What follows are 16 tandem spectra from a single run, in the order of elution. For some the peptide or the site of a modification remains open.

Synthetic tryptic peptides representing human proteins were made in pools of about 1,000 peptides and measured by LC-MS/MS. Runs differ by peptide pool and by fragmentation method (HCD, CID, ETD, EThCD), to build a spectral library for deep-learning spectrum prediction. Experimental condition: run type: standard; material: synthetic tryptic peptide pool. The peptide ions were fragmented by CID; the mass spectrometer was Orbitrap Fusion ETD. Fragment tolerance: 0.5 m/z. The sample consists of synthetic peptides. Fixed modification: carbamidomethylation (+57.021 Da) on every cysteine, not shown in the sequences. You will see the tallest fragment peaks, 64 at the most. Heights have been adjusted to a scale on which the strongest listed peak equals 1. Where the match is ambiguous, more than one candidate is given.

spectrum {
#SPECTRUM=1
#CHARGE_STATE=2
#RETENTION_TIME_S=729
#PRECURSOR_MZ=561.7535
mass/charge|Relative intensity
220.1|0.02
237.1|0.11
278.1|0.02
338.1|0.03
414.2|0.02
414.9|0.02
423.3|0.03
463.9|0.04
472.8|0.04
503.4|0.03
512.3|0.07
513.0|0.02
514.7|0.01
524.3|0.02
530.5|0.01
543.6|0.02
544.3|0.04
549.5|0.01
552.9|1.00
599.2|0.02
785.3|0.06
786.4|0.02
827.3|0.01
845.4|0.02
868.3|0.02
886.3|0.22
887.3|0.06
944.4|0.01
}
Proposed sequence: VHTGESPHVC (prob. 0.99)
PTMs: only the fixed ones | Explained intensity: 86% | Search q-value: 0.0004
What each peak is:
278.1 y2
785.3 y7
886.3 y8
237.1 b2
338.1 b3
524.3 b5
845.4 b8
423.3 b8++
944.4 b9
472.8 b9++
868.3 y8-H2O
503.4 y9-H2O++
220.1 b2-NH3
552.9 prec-H2O++
786.4 y7 M+1
887.3 y8 M+1

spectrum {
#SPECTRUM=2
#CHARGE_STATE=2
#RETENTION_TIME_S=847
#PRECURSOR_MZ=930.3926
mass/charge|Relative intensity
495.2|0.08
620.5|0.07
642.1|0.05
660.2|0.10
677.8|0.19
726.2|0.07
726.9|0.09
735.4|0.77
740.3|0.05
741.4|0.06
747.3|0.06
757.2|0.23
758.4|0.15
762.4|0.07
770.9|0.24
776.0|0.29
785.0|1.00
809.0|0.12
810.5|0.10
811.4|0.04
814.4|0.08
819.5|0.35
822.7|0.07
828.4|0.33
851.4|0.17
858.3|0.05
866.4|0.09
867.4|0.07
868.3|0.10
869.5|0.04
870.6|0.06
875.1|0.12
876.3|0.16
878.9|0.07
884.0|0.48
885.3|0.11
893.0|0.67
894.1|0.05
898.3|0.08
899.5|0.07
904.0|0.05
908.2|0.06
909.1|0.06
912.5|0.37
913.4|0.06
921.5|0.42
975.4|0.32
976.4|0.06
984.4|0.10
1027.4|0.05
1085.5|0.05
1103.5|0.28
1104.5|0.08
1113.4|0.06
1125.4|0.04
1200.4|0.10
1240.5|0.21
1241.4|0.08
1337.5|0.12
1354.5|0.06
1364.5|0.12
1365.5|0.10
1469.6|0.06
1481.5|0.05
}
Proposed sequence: TGGYGSHSEVQHNDVSEG (prob. 0.99)
PTMs: none | Explained intensity: 62% | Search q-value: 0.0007
What each peak is:
757.2 y7
984.4 y9
1113.4 y10
1200.4 y11
1337.5 y12
1481.5 y14
741.4 y14++
851.4 y16++
660.2 b7
747.3 b8
876.3 b9
975.4 b10
1103.5 b11
1240.5 b12
1354.5 b13
677.8 b13++
1469.6 b14
735.4 b14++
785.0 b15++
828.4 b16++
893.0 b17++
740.3 y7-NH3
868.3 y8-NH3
642.1 b7-H2O
858.3 b9-H2O
1085.5 b11-H2O
495.2 a6
921.5 prec-H2O++
869.5 y8-NH3 M+1
976.4 b10 M+1
1104.5 b11 M+1
1241.4 b12 M+1

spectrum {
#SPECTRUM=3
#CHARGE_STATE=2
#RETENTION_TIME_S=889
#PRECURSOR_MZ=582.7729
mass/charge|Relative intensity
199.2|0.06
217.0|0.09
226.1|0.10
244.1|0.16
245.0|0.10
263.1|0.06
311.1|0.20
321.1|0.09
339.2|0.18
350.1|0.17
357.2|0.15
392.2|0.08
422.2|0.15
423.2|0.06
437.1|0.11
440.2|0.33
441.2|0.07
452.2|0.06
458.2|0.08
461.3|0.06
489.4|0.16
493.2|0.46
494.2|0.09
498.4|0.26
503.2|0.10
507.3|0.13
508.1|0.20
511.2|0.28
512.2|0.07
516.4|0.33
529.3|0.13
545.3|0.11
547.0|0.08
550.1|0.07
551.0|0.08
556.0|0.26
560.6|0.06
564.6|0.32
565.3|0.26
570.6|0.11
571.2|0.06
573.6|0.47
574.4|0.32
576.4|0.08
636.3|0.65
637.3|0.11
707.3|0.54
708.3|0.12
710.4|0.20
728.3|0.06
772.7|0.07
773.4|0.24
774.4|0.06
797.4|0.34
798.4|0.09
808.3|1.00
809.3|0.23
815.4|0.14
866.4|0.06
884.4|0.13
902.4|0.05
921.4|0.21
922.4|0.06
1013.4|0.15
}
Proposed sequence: ENITAKASSED (prob. 0.99)
PTMs: none | Explained intensity: 60% | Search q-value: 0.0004
What each peak is:
263.1 y2
350.1 y3
437.1 y4
508.1 y5
636.3 y6
707.3 y7
808.3 y8
921.4 y9
461.3 y9++
244.1 b2
357.2 b3
458.2 b4
529.3 b5
728.3 b7
815.4 b8
902.4 b9
516.4 b10++
226.1 b2-H2O
339.2 b3-H2O
440.2 b4-H2O
511.2 b5-H2O
710.4 b7-H2O
797.4 b8-H2O
884.4 b9-H2O
1013.4 b10-H2O
573.6 prec-H2O++
637.3 y6 M+1
708.3 y7 M+1
809.3 y8 M+1
922.4 y9 M+1

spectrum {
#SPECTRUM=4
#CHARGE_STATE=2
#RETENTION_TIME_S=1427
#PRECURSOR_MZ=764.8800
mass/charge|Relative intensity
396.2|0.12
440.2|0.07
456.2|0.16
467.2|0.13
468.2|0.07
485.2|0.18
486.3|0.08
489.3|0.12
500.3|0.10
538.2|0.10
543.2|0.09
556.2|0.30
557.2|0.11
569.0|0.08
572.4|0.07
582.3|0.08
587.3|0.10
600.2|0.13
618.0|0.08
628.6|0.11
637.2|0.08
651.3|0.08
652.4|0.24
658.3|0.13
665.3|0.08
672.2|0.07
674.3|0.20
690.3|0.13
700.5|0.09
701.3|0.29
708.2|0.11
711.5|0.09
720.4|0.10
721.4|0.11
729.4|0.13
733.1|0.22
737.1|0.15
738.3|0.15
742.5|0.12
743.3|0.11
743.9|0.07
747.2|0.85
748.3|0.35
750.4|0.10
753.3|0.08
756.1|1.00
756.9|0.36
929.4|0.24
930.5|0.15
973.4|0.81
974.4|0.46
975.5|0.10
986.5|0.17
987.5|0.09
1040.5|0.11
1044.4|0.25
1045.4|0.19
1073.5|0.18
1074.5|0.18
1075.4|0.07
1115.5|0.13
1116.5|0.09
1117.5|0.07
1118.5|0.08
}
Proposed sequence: EAAAAAAPCNISVQR (prob. 0.90)
PTMs: only the fixed ones | Explained intensity: 38% | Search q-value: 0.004
What each peak is:
489.3 y4
973.4 y8
1044.4 y9
1115.5 y10
700.5 y14++
485.2 b6
556.2 b7
1040.5 b11
396.2 b5-H2O
467.2 b6-H2O
538.2 b7-H2O
756.1 prec-H2O++
486.3 b6 M+1
557.2 b7 M+1
974.4 y8 M+1
1045.4 y9 M+1
1116.5 y10 M+1

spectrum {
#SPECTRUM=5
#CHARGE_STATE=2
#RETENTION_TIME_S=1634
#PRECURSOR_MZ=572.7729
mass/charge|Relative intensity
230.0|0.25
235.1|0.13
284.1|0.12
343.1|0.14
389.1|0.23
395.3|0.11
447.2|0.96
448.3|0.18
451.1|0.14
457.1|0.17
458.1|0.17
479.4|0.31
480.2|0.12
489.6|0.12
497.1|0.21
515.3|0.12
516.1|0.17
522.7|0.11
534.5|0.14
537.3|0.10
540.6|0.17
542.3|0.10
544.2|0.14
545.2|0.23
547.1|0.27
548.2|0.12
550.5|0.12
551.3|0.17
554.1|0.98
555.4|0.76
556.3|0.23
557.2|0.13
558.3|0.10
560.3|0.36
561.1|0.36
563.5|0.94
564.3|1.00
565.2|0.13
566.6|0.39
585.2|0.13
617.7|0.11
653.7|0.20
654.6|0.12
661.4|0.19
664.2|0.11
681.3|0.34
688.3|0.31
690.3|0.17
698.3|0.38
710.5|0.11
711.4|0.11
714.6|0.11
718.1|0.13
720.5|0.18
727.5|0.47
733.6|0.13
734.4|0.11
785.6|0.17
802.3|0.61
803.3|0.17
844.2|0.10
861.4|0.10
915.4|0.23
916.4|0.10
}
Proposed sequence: DNLNQLYQH (prob. 0.99)
PTMs: none | Explained intensity: 36% | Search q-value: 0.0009
What each peak is:
284.1 y2
447.2 y3
560.3 y4
688.3 y5
802.3 y6
915.4 y7
515.3 y8++
230.0 b2
343.1 b3
457.1 b4
585.2 b5
698.3 b6
861.4 b7
681.3 b6-NH3
563.5 prec-H2O++
448.3 y3 M+1
803.3 y6 M+1
916.4 y7 M+1

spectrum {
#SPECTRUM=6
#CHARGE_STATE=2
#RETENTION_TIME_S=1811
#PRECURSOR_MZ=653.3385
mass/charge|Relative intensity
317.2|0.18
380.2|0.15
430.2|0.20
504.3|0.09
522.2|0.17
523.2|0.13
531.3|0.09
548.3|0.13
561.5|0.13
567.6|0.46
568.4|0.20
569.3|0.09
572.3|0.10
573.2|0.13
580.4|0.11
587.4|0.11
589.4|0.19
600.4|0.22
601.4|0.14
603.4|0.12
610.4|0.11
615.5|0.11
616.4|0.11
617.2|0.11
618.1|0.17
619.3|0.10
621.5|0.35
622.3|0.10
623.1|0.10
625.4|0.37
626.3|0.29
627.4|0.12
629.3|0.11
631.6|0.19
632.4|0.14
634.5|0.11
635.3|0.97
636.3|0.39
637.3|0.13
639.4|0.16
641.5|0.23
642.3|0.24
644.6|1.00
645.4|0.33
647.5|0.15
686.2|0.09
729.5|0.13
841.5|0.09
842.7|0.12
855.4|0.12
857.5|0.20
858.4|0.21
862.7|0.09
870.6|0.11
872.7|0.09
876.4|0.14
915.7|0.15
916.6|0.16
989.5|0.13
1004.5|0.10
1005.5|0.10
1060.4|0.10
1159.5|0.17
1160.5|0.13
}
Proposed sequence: TAEM[Oxidation]QEGLLAVK (prob. 0.99)
PTMs: oxidation on M4 | Explained intensity: 29% | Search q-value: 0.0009
What each peak is:
317.2 y3
430.2 y4
600.4 y6
729.5 y7
857.5 y8
1004.5 y9
567.6 y10++
876.4 b8
989.5 b9
1060.4 b10
1159.5 b11
858.4 b8-H2O
644.6 prec-H2O++
1160.5 b11 M+1

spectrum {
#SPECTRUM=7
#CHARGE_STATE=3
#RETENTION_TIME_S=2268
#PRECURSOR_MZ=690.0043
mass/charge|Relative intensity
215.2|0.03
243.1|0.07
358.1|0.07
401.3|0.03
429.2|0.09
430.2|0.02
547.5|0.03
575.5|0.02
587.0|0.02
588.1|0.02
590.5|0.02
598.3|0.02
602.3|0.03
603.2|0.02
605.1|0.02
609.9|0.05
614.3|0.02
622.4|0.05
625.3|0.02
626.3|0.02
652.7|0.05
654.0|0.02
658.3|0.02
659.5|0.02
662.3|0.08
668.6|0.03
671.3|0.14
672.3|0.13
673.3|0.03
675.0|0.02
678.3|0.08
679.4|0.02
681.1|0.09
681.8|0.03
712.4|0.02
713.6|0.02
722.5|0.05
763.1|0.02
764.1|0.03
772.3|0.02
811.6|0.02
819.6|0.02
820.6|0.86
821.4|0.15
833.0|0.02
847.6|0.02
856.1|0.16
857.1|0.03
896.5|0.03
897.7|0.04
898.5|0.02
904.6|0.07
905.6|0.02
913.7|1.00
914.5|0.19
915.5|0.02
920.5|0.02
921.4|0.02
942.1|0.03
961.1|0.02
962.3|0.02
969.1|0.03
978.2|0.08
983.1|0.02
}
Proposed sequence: LEDAPVSIANPFTN[Deamidated]GHQEK (prob. 0.90)
PTMs: deamidation on N14 | Explained intensity: 56% | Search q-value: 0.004
What each peak is:
622.4 y11++
722.5 y13++
820.6 y15++
856.1 y16++
913.7 y17++
978.2 y18++
243.1 b2
358.1 b3
429.2 b4
625.3 b6
896.5 b9
833.0 b16++
430.2 b4 M+1

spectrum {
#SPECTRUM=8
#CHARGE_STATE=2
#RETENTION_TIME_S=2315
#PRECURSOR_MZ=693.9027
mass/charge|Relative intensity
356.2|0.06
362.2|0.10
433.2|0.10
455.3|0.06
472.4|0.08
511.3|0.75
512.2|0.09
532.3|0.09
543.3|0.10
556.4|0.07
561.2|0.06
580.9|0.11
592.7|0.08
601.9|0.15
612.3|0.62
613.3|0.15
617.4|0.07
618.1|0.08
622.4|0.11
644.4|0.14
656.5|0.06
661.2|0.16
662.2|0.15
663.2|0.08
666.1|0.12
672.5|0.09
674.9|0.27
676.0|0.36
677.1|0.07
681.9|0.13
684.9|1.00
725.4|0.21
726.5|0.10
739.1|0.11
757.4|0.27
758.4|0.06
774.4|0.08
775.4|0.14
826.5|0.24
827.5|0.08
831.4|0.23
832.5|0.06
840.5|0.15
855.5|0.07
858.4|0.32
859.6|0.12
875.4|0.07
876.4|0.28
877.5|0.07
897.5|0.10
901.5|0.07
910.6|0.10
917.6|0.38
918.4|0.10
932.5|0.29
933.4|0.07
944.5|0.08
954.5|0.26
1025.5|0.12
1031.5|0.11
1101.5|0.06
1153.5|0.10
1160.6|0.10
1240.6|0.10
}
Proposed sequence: IATFGATITPPAVK (prob. 0.99)
PTMs: none | Explained intensity: 53% | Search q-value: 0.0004
What each peak is:
511.3 y5
612.3 y6
725.4 y7
826.5 y8
897.5 y9
954.5 y10
1101.5 y11
601.9 y12++
433.2 b4
561.2 b6
775.4 b8
876.4 b9
1240.6 b13
543.3 b6-H2O
644.4 b7-H2O
757.4 b8-H2O
858.4 b9-H2O
684.9 prec-H2O++
512.2 y5 M+1
613.3 y6 M+1
726.5 y7 M+1
827.5 y8 M+1
877.5 b9 M+1

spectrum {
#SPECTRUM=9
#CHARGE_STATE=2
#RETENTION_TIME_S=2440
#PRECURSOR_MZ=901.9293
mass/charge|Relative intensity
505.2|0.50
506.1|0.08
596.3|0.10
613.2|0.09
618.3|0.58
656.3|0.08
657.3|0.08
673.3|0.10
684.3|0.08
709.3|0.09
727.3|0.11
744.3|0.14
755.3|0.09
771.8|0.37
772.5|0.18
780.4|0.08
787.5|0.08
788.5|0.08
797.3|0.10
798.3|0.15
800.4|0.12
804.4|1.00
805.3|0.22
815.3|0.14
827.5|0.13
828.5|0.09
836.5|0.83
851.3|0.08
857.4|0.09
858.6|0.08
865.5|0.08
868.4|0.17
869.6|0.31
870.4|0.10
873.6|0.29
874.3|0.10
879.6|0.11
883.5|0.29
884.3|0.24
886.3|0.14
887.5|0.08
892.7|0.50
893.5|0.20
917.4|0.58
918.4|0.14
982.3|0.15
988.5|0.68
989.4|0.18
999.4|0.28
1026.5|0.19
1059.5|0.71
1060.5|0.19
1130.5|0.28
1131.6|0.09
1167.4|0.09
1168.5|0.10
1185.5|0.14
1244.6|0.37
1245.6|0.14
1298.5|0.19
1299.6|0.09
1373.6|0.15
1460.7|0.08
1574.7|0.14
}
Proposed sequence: EPGGSENAAALWISEGGR isolated at M+2 (prob. 0.85) or EPGGSEN[Deamidated]AAALWISEGGR isolated at M+1 (prob. 0.15)
Either deamidation, or the instrument picked a heavier isotope.
PTMs: none | Explained intensity: 55%
What each peak is for the leading candidate:
505.2 y5
618.3 y6
804.4 y7
917.4 y8
988.5 y9
1059.5 y10
1130.5 y11
1244.6 y12
1373.6 y13
1460.7 y14
1574.7 y16
836.5 y17++
892.7 prec-NH3++
506.1 y5 M+1
805.3 y7 M+1
918.4 y8 M+1
989.4 y9 M+1
1060.5 y10 M+1
1131.6 y11 M+1
1245.6 y12 M+1

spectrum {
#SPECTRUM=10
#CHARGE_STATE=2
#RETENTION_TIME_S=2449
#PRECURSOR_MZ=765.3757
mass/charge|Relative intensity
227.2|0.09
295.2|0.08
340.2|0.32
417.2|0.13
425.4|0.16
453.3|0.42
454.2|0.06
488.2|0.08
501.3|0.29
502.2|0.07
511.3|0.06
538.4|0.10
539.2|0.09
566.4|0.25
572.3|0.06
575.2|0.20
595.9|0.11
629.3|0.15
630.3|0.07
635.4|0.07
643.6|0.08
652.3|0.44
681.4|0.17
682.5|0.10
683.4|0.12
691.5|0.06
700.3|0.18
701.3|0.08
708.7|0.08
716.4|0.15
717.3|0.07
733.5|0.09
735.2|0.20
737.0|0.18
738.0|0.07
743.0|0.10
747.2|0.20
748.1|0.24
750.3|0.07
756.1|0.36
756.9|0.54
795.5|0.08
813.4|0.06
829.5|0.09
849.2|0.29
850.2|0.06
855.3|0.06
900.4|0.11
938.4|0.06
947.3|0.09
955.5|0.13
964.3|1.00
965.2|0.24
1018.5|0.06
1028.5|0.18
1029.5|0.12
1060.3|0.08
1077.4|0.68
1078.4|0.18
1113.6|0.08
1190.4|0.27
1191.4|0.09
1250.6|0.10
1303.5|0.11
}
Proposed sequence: ILLLIDNCSAHNM[Oxidation] (prob. 0.99)
PTMs: oxidation on M13 | Explained intensity: 63% | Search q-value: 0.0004
What each peak is:
417.2 y3
488.2 y4
575.2 y5
735.2 y6
849.2 y7
964.3 y8
1077.4 y9
1190.4 y10
595.9 y10++
1303.5 y11
652.3 y11++
708.7 y12++
227.2 b2
340.2 b3
453.3 b4
566.4 b5
681.4 b6
795.5 b7
955.5 b8
1113.6 b10
1250.6 b11
947.3 y8-NH3
1060.3 y9-NH3
938.4 b8-NH3
538.4 a5
425.4 a4 or y7++
756.1 prec-H2O++
454.2 b4 M+1
850.2 y7 M+1
965.2 y8 M+1
1078.4 y9 M+1
1191.4 y10 M+1

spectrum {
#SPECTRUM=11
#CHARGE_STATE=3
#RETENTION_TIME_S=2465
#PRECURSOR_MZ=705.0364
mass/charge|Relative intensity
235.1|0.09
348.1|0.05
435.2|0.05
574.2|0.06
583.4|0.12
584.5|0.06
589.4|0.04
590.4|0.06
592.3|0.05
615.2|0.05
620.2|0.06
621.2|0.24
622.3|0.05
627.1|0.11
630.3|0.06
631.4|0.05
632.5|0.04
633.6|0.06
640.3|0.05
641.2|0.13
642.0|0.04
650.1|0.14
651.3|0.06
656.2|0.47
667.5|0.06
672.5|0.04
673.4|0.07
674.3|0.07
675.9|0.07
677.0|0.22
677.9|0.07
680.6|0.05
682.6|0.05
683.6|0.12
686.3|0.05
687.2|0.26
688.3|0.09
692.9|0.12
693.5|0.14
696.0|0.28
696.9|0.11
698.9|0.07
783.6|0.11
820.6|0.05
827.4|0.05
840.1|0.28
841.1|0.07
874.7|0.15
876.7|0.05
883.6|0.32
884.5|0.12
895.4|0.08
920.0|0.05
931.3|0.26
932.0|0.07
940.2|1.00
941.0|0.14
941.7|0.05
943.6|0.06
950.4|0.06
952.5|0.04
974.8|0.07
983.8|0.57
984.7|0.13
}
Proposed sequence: YALSVM[Oxidation]MKIEEEERKKI (prob. 0.55) or another sequence or form (prob. 0.45)
What each peak is:
673.4 y5
931.3 y7
840.1 y13++
883.6 y14++
627.1 y15+++
235.1 b2
348.1 b3
435.2 b4
656.2 b11++
940.2 y15++ or b8

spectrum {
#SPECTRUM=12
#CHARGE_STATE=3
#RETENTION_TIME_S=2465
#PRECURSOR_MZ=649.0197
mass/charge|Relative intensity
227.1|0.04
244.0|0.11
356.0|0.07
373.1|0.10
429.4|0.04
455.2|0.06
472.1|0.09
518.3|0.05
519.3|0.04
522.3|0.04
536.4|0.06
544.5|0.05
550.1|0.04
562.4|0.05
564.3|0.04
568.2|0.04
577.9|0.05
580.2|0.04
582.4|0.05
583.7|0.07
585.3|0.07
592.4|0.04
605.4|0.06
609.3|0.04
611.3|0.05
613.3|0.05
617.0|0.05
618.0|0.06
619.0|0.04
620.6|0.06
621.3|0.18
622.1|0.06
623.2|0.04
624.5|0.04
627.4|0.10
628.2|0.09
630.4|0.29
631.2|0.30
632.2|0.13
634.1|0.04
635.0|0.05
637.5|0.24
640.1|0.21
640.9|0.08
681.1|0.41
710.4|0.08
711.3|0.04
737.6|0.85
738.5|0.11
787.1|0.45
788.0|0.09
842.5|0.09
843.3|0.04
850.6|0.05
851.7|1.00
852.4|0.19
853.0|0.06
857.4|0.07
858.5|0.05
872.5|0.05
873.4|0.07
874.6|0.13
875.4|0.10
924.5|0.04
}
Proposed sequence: DQEVITTDFGQVVLRPK (prob. 0.99)
PTMs: none | Explained intensity: 50% | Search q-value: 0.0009
What each peak is:
522.3 y9++
630.4 y11++
681.1 y12++
737.6 y13++
787.1 y14++
373.1 b3
472.1 b4
585.3 b5
621.3 y11-H2O++
455.2 b4-NH3
244.0 b2 or y2
842.5 b15-H2O++ or y15-H2O++
851.7 y15++ or b15++

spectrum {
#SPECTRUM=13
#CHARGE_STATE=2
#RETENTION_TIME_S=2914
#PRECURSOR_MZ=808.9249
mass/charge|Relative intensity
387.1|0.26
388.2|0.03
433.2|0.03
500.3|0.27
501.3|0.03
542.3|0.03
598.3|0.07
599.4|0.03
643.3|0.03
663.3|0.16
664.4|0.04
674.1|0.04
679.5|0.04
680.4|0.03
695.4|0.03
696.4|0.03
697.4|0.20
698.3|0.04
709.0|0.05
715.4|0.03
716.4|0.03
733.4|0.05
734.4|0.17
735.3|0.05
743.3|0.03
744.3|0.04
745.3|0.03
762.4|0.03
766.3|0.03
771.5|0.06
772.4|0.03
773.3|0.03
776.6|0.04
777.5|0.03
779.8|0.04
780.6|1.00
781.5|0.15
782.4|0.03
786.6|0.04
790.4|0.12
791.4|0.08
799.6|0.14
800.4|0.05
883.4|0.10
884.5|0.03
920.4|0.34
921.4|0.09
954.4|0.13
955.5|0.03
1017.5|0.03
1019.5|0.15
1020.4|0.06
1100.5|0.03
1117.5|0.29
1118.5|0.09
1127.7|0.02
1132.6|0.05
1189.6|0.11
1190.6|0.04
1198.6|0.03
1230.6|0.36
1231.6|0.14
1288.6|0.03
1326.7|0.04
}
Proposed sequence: AEQVGLVWAYLPDR (prob. 0.99)
PTMs: none | Explained intensity: 57% | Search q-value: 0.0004
What each peak is:
387.1 y3
500.3 y4
663.3 y5
734.4 y6
920.4 y7
1019.5 y8
1132.6 y9
1189.6 y10
1288.6 y11
598.3 b6
697.4 b7
883.4 b8
954.4 b9
1117.5 b10
1230.6 b11
1100.5 b10-NH3
388.2 y3 M+1
501.3 y4 M+1
599.4 b6 M+1
664.4 y5 M+1
698.3 b7 M+1
735.3 y6 M+1
884.5 b8 M+1
921.4 y7 M+1
955.5 b9 M+1
1020.4 y8 M+1
1118.5 b10 M+1
1190.6 y10 M+1
1231.6 b11 M+1

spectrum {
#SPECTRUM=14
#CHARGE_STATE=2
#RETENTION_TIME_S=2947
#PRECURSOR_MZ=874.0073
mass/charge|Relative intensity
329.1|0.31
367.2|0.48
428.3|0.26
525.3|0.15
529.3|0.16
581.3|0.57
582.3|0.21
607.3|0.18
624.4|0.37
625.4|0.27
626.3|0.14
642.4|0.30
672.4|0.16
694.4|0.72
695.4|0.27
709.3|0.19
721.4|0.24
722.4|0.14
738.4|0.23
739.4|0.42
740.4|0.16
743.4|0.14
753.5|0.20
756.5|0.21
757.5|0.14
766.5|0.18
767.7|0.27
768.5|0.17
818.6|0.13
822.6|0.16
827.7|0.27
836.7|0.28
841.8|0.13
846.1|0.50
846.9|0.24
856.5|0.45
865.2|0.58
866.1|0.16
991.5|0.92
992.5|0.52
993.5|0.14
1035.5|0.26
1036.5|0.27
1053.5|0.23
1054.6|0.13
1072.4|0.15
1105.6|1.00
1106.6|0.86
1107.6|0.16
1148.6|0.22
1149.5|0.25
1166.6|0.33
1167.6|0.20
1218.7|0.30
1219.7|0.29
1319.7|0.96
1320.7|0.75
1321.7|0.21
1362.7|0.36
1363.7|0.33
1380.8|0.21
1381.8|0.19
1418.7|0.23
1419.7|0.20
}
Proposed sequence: TNLVTINPSIITLKYG (prob. 0.99)
PTMs: none | Explained intensity: 73% | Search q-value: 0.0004
What each peak is:
367.2 y3
581.3 y5
694.4 y6
991.5 y9
1105.6 y10
1218.7 y11
1319.7 y12
1418.7 y13
766.5 y14++
329.1 b3
428.3 b4
529.3 b5
642.4 b6
756.5 b7
1053.5 b10
1166.6 b11
1380.8 b13
624.4 b6-H2O
738.4 b7-H2O
739.4 b7-NH3
1035.5 b10-H2O
1036.5 b10-NH3
1148.6 b11-H2O
1149.5 b11-NH3
1362.7 b13-H2O
865.2 prec-H2O++
582.3 y5 M+1
695.4 y6 M+1
740.4 b7-NH3 M+1
992.5 y9 M+1
1054.6 b10 M+1
1106.6 y10 M+1
1167.6 b11 M+1
1219.7 y11 M+1
1320.7 y12 M+1
1363.7 b13-H2O M+1
1381.8 b13 M+1
1419.7 y13 M+1

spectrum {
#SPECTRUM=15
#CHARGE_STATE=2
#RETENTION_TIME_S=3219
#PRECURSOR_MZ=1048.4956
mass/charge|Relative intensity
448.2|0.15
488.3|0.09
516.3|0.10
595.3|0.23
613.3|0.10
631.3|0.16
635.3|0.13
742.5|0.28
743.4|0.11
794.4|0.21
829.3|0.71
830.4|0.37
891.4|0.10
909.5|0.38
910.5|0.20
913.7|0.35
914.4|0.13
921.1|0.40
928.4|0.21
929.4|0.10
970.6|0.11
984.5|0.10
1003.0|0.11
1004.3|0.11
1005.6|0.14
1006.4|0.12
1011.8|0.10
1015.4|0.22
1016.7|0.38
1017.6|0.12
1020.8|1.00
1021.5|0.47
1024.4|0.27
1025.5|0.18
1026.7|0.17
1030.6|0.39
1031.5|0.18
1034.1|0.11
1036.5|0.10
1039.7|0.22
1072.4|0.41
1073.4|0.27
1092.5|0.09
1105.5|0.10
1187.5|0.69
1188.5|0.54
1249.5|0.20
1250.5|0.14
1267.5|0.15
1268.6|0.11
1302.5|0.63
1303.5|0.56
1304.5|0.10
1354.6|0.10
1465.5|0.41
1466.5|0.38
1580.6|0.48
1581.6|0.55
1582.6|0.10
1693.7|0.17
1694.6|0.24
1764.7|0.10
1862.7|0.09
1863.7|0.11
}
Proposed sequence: VGVFLDYDN[Deamidated]GSVSFFDVSK (prob. 0.98)
PTMs: deamidation on N9 | Explained intensity: 68% | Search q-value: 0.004
What each peak is:
448.2 y4
595.3 y5
742.5 y6
829.3 y7
928.4 y8
1015.4 y9
1072.4 y10
1187.5 y11
1302.5 y12
1465.5 y13
1580.6 y14
1693.7 y15
921.1 y16++
970.6 y17++
516.3 b5
631.3 b6
794.4 b7
909.5 b8
1024.4 b9
1267.5 b12
1354.6 b13
1862.7 b17
613.3 b6-H2O
891.4 b8-H2O
1249.5 b12-H2O
488.3 a5
1039.7 prec-H2O++
743.4 y6 M+1
830.4 y7 M+1
910.5 b8 M+1
929.4 y8 M+1
1025.5 b9 M+1
1073.4 y10 M+1
1188.5 y11 M+1
1268.6 b12 M+1
1303.5 y12 M+1
1466.5 y13 M+1
1581.6 y14 M+1
1863.7 b17 M+1

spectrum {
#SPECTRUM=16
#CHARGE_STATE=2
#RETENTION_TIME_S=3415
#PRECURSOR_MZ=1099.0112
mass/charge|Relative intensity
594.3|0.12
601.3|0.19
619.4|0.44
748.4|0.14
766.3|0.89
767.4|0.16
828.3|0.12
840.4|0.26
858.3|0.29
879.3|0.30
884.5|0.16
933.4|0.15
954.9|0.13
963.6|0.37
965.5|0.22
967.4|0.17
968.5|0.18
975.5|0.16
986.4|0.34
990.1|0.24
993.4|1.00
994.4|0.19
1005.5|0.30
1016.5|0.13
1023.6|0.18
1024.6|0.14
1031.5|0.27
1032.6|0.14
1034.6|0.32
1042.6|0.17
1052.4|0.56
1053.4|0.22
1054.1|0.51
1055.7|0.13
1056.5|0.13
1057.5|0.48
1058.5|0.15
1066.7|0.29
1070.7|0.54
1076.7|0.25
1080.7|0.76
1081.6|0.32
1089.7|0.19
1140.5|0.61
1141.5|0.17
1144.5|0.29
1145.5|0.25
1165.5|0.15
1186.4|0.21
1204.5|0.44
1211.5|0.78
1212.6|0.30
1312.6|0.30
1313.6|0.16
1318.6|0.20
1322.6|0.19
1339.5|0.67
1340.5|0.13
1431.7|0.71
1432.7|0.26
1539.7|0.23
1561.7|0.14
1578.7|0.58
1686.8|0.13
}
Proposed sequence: AFYEM[Oxidation]SLQAFNIFSQHTF (prob. 0.99)
PTMs: oxidation on M5 | Explained intensity: 57% | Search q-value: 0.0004
What each peak is:
619.4 y5
766.3 y6
879.3 y7
993.4 y8
1140.5 y9
1211.5 y10
1339.5 y11
1539.7 y13
1686.8 y14
990.1 y16++
858.3 b7
986.4 b8
1057.5 b9
1204.5 b10
1318.6 b11
1431.7 b12
1578.7 b13
1016.5 b17++
975.5 y8-H2O
1322.6 y11-NH3
840.4 b7-H2O
968.5 b8-H2O
1186.4 b10-H2O
1561.7 b13-NH3
767.4 y6 M+1
994.4 y8 M+1
1058.5 b9 M+1
1141.5 y9 M+1
1212.6 y10 M+1
1340.5 y11 M+1
1432.7 b12 M+1